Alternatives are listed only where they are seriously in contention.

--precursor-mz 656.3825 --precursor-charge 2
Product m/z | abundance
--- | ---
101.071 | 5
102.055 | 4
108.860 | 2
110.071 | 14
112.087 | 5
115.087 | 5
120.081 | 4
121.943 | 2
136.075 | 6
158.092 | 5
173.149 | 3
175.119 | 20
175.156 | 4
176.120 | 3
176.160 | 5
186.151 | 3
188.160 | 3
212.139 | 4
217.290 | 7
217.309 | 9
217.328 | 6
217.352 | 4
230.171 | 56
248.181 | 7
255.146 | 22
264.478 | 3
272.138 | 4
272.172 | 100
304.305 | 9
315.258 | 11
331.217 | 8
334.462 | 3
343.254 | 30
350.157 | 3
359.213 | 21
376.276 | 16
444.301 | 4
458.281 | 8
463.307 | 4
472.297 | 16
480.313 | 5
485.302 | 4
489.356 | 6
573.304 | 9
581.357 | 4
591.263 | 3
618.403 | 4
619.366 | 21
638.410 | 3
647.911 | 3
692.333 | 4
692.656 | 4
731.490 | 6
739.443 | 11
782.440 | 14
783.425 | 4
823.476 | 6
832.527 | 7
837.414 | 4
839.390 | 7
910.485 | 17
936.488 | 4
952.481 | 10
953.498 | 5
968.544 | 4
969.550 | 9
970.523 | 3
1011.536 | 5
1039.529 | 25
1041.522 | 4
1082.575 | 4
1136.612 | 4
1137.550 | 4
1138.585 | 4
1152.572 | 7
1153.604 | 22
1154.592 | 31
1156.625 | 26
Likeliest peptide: (tmt)-LDDTYVK(tmt)
ID confidence: fairly high
Also possible: none in contention
Modified residues: a TMT 6/10/11-plex tag on the N-terminus and a TMT 6/10/11-plex tag on K7 | Molecular formula: C54[13C]8H100N10[15N]2O18 | Calculated mass: 1310.7488 Da | Share of listed intensity explained: 22% | Backbone bonds with an ion: 6 of 6 | Taxon: Rattus norvegicus | Residues whose order the peaks leave open: none
Fragment matches: {"tag ion": 230.171, "b1": 343.254, "y1": 376.276, "a1": 315.258, "y4": 739.443, "y6-17": 952.481, "b3": 573.304, "b2": 458.281, "Y immonium": 136.075, "b6": 936.488, "b5": 837.414, "y3": 638.410}
Looks chimeric with: (tmt)-EIFYQEPR, 2+, precursor 655.85. Ions: y1 175.119, y2 272.172, b2 472.297, b3 619.366, y5 692.333, b5 910.485, b6 1039.529

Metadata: Source species: Rattus norvegicus. Recorded for this sample: material: adenohypophysis; multiplexed conditions: negative control and GnRH (gonadorelin) treated. The protease here was trypsin. Fragmentation was carried out by HCD, with Q Exactive HF as the instrument.